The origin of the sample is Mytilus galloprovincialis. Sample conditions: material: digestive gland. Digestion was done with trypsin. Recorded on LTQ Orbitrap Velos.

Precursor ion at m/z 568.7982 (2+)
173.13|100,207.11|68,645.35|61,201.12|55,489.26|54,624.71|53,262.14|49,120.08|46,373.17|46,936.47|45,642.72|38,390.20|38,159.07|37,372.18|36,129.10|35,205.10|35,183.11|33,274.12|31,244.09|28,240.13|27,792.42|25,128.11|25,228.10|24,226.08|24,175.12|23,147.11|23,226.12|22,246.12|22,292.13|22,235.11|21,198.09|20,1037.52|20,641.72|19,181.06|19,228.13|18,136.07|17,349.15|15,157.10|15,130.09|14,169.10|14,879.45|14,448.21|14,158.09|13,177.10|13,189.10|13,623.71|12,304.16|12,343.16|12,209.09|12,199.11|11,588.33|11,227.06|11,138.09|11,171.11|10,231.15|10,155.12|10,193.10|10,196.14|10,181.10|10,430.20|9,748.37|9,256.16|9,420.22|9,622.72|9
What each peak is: y1 at 147.11 | y2 at 262.14 | y3 at 390.20 | y4 at 489.26 | y5 at 588.33 | y6 at 645.35 | y7 at 792.42 | y8 at 879.45 | y9 at 936.47 | y10 at 1037.52 | b2 at 201.12 | y1-18 at 129.10 | y1-17 at 130.09 | y3-18 at 372.18 | y3-17 at 373.17 | b2-18 at 183.11 | b3-18 at 240.13 | a2 at 173.13 | internal GV at 157.10 | internal TG at 159.07 | internal FG-28 at 177.10 | internal FG at 205.10 | internal SF-28 at 207.11 | internal VQ at 228.13 | internal SF at 235.11 | internal QD at 244.09 | internal GVV at 256.16 | internal GSF-18 at 274.12 | internal GSF at 292.13 | internal FGV at 304.16 | internal VQD at 343.16 | internal GSFG at 349.15 | immonium F at 120.08
Call: VTGSFGVVQDK
Reliability: almost certain, 99%
Monoisotopic mass: 1135.5873 Da
Mass error: -4.8 ppm
Intensity explained: 68%
Bonds covered: 10 of 10
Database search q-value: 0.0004
Neutral mass: 1135.582 Da
Residues the ladder does not order: none